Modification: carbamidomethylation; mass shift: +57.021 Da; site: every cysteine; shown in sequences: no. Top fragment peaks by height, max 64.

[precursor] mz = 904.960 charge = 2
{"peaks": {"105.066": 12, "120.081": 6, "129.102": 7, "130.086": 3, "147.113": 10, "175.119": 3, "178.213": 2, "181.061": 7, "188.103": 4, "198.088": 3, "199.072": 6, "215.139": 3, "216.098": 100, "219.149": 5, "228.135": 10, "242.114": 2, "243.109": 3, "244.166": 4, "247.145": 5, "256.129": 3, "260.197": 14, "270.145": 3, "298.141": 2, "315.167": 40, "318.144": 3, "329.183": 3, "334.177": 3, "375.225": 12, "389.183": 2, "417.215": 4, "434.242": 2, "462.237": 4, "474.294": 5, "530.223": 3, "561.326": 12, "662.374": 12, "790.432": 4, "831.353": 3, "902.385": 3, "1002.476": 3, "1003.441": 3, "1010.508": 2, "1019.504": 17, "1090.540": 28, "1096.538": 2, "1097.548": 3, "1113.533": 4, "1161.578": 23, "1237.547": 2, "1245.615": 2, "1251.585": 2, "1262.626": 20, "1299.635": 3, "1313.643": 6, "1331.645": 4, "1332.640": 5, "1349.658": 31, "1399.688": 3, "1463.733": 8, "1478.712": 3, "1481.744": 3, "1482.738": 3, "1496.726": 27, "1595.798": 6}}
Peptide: unassigned

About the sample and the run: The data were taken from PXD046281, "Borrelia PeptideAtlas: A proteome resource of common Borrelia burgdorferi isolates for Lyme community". The sample is from Borreliella burgdorferi. Experimental condition: run type: fraction series; strain: B31-5A4; extract: total proteome, high pH reversed-phase fractionation; fraction: fraction 12.